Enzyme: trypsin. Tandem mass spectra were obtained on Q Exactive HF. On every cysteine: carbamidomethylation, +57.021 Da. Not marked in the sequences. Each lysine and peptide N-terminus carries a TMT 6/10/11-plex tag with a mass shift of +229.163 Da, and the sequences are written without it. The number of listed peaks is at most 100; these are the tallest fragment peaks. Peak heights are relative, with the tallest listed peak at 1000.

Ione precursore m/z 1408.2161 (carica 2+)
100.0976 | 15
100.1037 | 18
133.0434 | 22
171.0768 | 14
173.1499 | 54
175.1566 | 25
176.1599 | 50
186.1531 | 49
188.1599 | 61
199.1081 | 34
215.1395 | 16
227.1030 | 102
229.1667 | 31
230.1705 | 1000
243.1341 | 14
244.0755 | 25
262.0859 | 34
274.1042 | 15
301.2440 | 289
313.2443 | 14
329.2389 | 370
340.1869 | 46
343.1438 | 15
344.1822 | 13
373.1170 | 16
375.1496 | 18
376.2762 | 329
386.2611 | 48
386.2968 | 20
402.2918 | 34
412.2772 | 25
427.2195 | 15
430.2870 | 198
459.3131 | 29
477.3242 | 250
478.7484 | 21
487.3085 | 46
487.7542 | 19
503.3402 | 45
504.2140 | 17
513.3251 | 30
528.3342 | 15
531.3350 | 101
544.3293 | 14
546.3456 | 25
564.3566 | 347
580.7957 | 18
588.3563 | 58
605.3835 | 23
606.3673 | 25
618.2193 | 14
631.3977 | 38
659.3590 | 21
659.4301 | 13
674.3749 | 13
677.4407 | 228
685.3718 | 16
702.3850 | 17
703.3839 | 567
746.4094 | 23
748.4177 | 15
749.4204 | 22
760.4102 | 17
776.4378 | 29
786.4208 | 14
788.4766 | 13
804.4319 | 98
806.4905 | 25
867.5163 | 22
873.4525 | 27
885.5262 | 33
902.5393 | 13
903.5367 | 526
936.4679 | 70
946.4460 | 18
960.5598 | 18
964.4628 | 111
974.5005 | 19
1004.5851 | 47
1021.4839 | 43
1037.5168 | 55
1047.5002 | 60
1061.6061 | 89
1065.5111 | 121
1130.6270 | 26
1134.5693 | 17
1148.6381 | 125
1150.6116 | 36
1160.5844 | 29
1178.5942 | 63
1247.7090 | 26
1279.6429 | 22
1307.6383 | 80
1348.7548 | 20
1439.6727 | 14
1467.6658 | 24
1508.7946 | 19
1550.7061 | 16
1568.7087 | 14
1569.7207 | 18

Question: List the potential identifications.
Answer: {"VTTGDTCTLECTVSGTPELSTK": 0.99}

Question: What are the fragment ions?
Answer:
- 133.0434: imm C(cam)
- 199.1081: TP internal
- 215.1395: TL internal
- 227.1030: PE internal
- 230.1705: tag ion
- 243.1341: LE internal
- 244.0755: TC-H2O internal
- 262.0859: TC internal
- 274.1042: TGD internal
- 301.2440: a1
- 329.2389: b1
- 340.1869: PEL internal
- 344.1822: TLE internal
- 375.1496: TTGD internal
- 376.2762: y1
- 402.2918: a2
- 412.2772: b2-H2O
- 427.2195: PELS internal
- 430.2870: b2
- 459.3131: y2-H2O
- 477.3242: y2
- 503.3402: a3
- 504.2140: CTLE internal
- 513.3251: b3-H2O
- 531.3350: b3
- 546.3456: y3-H2O
- 564.3566: y3
- 588.3563: b4
- 659.4301: y4-H2O
- 677.4407: y4
- 685.3718: b5-H2O
- 703.3839: b5
- 776.4378: a6
- 786.4208: b6-H2O
- 788.4766: y5-H2O
- 804.4319: b6
- 806.4905: y5
- 885.5262: y6-H2O
- 903.5367: y6
- 936.4679: a7
- 946.4460: b7-H2O
- 964.4628: b7
- 1004.5851: y7
- 1037.5168: a8
- 1047.5002: b8-H2O
- 1061.6061: y8
- 1065.5111: b8
- 1130.6270: y9-H2O
- 1148.6381: y9
- 1160.5844: b9-H2O
- 1178.5942: b9
- 1247.7090: y10
- 1279.6429: a10
- 1307.6383: b10
- 1348.7548: y11
- 1439.6727: a11
- 1467.6658: b11
- 1508.7946: y12
- 1550.7061: b12-H2O
- 1568.7087: b12
- 1569.7207: b12 iso1